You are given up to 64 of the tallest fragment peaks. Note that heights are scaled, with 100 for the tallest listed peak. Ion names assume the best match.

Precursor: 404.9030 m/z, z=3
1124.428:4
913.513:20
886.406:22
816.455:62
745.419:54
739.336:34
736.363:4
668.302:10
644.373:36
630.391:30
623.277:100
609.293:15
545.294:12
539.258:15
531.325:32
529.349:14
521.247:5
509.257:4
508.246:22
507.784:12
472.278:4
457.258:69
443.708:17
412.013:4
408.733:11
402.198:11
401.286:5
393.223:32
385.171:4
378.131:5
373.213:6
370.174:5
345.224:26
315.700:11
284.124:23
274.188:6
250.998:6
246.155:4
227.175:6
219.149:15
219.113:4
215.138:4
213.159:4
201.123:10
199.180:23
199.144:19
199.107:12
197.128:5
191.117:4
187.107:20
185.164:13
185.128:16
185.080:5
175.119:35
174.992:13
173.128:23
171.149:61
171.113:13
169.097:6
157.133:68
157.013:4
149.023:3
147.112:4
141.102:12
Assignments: 175.119 (y1), 274.188 (y2), 345.224 (y3), 531.325 (y4), 630.391 (y5), 315.700 (y5 2+), 745.419 (y6), 373.213 (y6 2+), 816.455 (y7), 408.733 (y7 2+), 913.513 (y8), 457.258 (y8 2+), 507.784 (y9 2+), 199.144 (b2), 171.149 (a2), 284.124 (int PAD), 385.171 (int TPAD)
Sequences that fit: {"VVTPADVK(cm)AVR": "75%", "something else": "25%"}
Precursor neutral mass: 1211.687 Da

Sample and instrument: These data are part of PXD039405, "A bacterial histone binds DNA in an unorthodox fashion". Conditions of this sample: organism: Bdellovibrio bacteriovorus; material: cells; extract: whole cell extract; method: Q Exactive, HCD, 120 min gradient. Proteins were proteolysed with trypsin. The fragmentation method was HCD.